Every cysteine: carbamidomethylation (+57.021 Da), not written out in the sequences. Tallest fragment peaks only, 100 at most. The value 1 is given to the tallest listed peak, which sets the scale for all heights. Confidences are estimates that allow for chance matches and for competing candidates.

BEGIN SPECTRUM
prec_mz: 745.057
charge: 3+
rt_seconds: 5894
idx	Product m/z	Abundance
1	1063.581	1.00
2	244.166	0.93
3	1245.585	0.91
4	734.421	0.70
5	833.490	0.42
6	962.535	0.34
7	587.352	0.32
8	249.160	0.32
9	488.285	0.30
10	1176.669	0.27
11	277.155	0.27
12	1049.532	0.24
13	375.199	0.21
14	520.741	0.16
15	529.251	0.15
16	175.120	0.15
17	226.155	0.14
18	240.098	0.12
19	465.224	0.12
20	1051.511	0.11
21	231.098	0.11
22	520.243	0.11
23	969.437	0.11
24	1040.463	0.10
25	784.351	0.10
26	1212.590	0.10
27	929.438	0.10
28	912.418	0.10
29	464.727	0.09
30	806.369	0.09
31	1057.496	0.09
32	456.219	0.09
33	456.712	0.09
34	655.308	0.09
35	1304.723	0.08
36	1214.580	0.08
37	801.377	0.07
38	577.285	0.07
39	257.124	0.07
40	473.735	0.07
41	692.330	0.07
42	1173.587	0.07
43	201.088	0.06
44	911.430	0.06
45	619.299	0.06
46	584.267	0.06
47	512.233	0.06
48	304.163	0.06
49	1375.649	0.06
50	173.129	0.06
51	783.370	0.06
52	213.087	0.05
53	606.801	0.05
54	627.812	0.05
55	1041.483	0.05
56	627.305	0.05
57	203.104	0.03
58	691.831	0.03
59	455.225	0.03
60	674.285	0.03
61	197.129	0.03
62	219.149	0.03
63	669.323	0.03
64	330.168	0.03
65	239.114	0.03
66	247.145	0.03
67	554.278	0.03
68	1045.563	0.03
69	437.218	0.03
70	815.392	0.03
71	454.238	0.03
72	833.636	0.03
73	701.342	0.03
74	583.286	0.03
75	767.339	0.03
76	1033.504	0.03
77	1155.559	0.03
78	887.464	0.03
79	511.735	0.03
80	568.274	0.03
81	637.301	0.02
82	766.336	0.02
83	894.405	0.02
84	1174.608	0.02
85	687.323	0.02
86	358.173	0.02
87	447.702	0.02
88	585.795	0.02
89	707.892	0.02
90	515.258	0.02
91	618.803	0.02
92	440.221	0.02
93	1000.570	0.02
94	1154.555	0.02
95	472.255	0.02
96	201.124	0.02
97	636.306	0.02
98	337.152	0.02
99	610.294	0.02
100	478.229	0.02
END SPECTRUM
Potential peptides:
1. QNKTEAEQQITEVFVLAER (prob. 99%)
Chemical formula: C96H157N27O34 | Cleavages seen: 13 of 18 | Protein: Proliferation marker protein Ki-67 (MKI67, P46013) | Position in protein: 3096-3114 | Taxon: Homo sapiens | Measured neutral mass: 2232.149 Da | Stretches of unproven order: Q1-T4, E5-E7
Fragment matches: 175.120 -> y1, 304.163 -> y2, 375.199 -> y3, 488.285 -> y4, 587.352 -> y5, 734.421 -> y6, 833.490 -> y7, 962.535 -> y8, 1063.581 -> y9, 1176.669 -> y10, 1304.723 -> y11, 472.255 -> b4, 801.377 -> b7, 929.438 -> b8, 465.224 -> b8^2+, 1057.496 -> b9, 529.251 -> b9^2+, 585.795 -> b10^2+, 358.173 -> y3-NH3, 1045.563 -> y9-H2O, 707.892 -> y12-H2O^2+, 454.238 -> b4-H2O, 455.225 -> b4-NH3, 583.286 -> b5-H2O, 584.267 -> b5-NH3, 655.308 -> b6-NH3, 783.370 -> b7-H2O, 784.351 -> b7-NH3, 911.430 -> b8-H2O, 912.418 -> b8-NH3, 456.219 -> b8-H2O^2+, 456.712 -> b8-NH3^2+, 1040.463 -> b9-NH3, 520.243 -> b9-H2O^2+, 520.741 -> b9-NH3^2+, 577.285 -> b10-NH3^2+, 627.305 -> b11-H2O^2+, 627.812 -> b11-NH3^2+, 691.831 -> b12-H2O^2+, 692.330 -> b12-NH3^2+, 815.392 -> b14-NH3^2+, 201.088 -> int(EA), 203.104 -> int(TE-CO), 213.087 -> int(TE-H2O), 219.149 -> int(VF-CO), 231.098 -> int(TE), 247.145 -> int(VF), 257.124 -> int(QQ), 330.168 -> int(TEV)

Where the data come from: Taxon: Homo sapiens. Conditions of this sample: treatment: SP1 motif DNA; method: label-free; reduction/alkylation: TCEP and MMTS. Proteins were proteolysed with trypsin. The technique used to fragment the peptides was HCD.